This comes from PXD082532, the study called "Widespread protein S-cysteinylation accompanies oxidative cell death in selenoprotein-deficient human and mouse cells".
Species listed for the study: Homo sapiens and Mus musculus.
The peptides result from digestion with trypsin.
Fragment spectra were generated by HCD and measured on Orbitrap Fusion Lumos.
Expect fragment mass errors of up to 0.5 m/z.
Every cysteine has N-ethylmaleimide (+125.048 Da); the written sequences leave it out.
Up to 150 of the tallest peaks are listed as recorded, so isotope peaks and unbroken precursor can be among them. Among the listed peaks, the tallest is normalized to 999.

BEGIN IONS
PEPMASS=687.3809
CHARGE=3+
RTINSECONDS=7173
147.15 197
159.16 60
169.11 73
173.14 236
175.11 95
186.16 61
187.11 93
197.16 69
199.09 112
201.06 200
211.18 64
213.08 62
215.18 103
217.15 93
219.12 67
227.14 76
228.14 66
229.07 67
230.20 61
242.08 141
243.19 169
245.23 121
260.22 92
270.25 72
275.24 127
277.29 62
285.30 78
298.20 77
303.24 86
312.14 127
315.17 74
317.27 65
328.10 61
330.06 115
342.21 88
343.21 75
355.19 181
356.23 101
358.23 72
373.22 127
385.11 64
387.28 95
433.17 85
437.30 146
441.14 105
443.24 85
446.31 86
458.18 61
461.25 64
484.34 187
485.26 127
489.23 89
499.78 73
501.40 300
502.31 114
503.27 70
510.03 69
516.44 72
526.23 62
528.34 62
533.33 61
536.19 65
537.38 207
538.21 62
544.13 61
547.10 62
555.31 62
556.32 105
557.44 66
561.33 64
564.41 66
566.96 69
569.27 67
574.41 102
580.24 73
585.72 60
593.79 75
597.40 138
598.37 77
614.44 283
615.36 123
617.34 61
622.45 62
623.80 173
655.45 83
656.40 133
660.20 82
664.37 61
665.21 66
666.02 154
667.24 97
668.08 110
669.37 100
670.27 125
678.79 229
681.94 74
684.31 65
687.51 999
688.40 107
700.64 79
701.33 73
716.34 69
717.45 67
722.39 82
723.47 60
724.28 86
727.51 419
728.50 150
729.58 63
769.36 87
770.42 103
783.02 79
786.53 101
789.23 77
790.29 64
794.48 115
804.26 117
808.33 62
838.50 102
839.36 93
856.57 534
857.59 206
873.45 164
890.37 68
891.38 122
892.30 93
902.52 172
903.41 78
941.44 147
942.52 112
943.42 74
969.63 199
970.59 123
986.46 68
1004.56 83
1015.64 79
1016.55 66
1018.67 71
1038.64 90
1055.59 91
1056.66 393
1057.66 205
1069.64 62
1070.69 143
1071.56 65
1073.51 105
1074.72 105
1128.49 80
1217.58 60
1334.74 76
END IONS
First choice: (+42.01)-ANKEFGDSLSLEILQIIK, 60%; alternatively ANK(+42.01)EFGDSLSLEILQIIK, 25%
The site of the modification is ambiguous.
Neutral mass: 2059.121 Da
Peak identities under the best match: y_1+ = 147.15 | y_2-NH3+ or b_4++ = 243.19 | y_2+ = 260.22 | y_3-H2O+ = 355.19 | y_3+ = 373.22 | b_8++ = 446.31 | y_4-NH3+ = 484.34 | y_4+ = 501.40 | y_4+ 13C = 502.31 | b_10-H2O++ = 537.38 | y_5-NH3+ = 597.40 | y_5+ = 614.44 | y_5+ 13C = 615.36 | y_6+ = 727.51 | y_6+ 13C = 728.50 | y_7+ = 856.57 | y_7+ 13C = 857.59 | b_8+ = 891.38 | y_8+ = 969.63 | y_8+ 13C = 970.59 | b_9+ = 1004.56 | y_9+ = 1056.66 | y_9+ 13C = 1057.66